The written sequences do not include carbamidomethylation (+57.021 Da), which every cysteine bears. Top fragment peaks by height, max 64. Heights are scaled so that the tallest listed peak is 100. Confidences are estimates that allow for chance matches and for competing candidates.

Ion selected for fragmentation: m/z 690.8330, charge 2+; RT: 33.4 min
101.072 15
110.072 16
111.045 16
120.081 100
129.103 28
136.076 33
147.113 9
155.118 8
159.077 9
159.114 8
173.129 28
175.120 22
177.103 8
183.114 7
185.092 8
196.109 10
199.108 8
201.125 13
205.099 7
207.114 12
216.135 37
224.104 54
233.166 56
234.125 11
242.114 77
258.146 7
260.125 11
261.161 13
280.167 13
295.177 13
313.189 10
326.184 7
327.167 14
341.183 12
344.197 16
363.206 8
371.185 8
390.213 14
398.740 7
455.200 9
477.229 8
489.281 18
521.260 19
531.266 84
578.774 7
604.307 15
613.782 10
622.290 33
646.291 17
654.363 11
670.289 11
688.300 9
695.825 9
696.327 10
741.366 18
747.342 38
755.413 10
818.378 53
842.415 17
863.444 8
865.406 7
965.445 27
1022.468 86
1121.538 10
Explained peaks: {"y1+ +R": 175.120, "y5+": 531.266, "y6+ +D": 646.291, "y7+ +T": 747.342, "y8+ +A": 818.378, "y9+ +F": 965.445, "y10+ +G": 1022.468, "y11+ +V": 1121.538, "b2+ +GT": 159.077, "b3+ +T": 260.125, "b3-H2O+": 242.114, "b4-H2O+": 341.183, "int TV-CO": 173.129, "int GF-CO": 177.103, "int TV-H2O": 183.114, "int TV": 201.125, "int GF": 205.099, "int TVG": 258.146, "Imm-F": 120.081}
Shortlist:
1) GTTVGFATDGANNR, firm
PTMs: none | Chemical formula: C56H89N19O22 | Intensity explained: 48% | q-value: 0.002 | Measured neutral mass: 1379.651 Da | Stretches of unproven order: G1-T2, G10-N13

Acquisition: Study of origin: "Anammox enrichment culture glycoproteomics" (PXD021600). Organisms in this study: Candidatus Kuenenia stuttgartensis and Candidatus Brocadia sapporoensis. The sample: material: enrichment culture biomass. Proteins were digested with trypsin. Acquisition: HCD on Q Exactive.